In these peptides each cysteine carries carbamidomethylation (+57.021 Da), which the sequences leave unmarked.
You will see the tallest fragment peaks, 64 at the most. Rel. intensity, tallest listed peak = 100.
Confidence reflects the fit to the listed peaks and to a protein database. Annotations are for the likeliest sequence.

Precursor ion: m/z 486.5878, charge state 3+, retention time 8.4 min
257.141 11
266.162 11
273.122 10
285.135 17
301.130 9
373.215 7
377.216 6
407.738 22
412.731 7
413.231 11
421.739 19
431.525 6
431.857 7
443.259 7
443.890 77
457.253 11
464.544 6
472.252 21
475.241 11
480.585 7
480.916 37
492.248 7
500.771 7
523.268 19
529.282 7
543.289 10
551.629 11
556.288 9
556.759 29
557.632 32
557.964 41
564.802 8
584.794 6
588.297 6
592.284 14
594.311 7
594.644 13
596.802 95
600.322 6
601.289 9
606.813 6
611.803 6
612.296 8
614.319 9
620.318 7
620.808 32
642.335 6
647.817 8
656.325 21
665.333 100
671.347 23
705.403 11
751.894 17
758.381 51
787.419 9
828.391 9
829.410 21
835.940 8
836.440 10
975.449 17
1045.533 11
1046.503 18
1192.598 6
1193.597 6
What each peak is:
mz,ion
373.215,y_6²⁺
1045.533,y_9
523.268,y_9²⁺
1192.598,y_10
596.802,y_10²⁺
665.333,y_11²⁺
443.890,y_11³⁺
266.162,b_2
413.231,b_3
556.288,b_9²⁺
620.808,b_10²⁺
656.325,b_11²⁺
611.803,b_10-H2O²⁺
612.296,b_10-NH3²⁺
647.817,b_11-NH3²⁺
480.585,p-H2O³⁺
480.916,p-NH3³⁺
1193.597,y_10 13C
Top hit: KHFGQDRELEAK
Assignment confidence: very strong, 99%
Lower-ranked matches: none
Molecular formula: C63H100N20O20; Calculated monoisotopic mass: 1456.7423 Da; Precursor mass error: -0.5 ppm; Explained intensity: 44%; Bond coverage: 7 of 11; From protein: Transcription termination/antitermination protein NusA (nusA, Q1DAM8); Residues: 44-55; Protein's organism: Myxococcus xanthus; Measured neutral mass: 1456.742 Da

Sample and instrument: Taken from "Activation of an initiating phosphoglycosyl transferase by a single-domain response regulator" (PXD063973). Biological source: Myxococcus xanthus DK 1622. Sample conditions: strain: DK1622 background; material: cells. Digestion enzyme: trypsin. Instrument: Orbitrap Exploris 480; fragmentation: HCD.